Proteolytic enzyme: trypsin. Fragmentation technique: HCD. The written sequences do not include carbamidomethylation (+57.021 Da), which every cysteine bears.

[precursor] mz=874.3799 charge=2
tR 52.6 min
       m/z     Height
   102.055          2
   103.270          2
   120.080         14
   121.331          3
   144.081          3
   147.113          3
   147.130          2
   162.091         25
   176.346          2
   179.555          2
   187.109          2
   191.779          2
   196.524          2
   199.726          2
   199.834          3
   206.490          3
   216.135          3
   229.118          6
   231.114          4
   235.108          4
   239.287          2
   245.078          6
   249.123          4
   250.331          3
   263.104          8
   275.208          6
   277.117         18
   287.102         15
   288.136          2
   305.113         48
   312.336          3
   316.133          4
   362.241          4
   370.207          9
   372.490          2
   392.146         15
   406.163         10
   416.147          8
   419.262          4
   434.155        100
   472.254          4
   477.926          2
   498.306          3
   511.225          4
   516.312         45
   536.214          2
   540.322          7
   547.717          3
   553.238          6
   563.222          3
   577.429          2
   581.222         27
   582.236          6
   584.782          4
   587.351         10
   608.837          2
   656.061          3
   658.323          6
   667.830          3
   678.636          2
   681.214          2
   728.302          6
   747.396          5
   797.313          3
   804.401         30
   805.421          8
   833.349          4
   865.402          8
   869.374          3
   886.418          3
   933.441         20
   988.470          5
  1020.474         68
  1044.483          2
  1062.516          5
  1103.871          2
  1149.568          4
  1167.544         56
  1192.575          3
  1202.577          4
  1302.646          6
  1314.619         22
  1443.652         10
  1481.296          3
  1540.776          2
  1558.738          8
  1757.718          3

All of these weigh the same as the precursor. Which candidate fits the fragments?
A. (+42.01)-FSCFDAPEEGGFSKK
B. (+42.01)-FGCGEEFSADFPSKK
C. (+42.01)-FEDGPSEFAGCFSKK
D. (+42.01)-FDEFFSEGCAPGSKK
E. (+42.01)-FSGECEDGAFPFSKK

Best fit: D
Matched fragment ions of the b and y series: 4 for A, 3 for B, 5 for C, 15 for D and 4 for E.

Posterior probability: 99%
Explained peaks: 102.055 imm E; 120.080 imm F; 147.113 y1; 162.091 a1; 216.135 int(SK); 235.108 int(FS); 245.078 int(DE); 275.208 y2; 277.117 a2; 287.102 b2-H2O; 305.113 b2; 362.241 y3; 370.207 int(PGSK); 392.146 int(DEF); 406.163 a3; 416.147 b3-H2O; 419.262 y4; 434.155 b3; 498.306 y5-H2O; 516.312 y5; 581.222 b4; 587.351 y6; 797.313 b6-H2O; 804.401 y8; 933.441 y9; 1020.474 y10; 1167.544 y11; 1314.619 y12; 1443.652 y13